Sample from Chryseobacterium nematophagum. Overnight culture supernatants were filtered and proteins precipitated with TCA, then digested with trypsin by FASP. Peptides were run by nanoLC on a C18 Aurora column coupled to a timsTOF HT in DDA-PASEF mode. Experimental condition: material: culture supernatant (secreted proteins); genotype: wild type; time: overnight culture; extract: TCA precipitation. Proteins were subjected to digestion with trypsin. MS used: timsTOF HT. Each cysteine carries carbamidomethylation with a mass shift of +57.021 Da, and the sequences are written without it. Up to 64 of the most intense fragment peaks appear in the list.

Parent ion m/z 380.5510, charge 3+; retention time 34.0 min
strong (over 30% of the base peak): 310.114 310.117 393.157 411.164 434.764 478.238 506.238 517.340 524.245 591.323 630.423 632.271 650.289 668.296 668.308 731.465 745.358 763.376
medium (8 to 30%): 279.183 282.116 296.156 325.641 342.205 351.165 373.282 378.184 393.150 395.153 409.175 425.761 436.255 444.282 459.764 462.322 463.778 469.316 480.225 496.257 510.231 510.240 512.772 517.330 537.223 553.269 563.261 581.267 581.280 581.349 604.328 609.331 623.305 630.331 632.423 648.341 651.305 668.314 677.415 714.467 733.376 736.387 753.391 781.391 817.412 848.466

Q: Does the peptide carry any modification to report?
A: No modifications to list.

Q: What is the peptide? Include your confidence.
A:
1. VDGHTLGSLLK (0.99)

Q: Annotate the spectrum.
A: {"y3": 373.282, "y5": 517.330, "y6": 630.423, "y7": 731.465, "y8(2+)": 434.764, "b4": 409.175, "b5": 510.231, "b6": 623.305, "y8-H2O(2+)": 425.761}

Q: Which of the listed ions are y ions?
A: y3, y5, y6, y7 and y8.

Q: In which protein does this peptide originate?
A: T9SS C-terminal target domain-containing protein (D1632_03715, A0A3M7LG42), residues 117 to 127; the same sequence is also encoded elsewhere (other genes: 1).

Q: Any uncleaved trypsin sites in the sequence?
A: Count: 0.

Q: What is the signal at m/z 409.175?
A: m/z 409.175 is assigned as b4, that is, the first 4 residues (VDGH), charge 1+.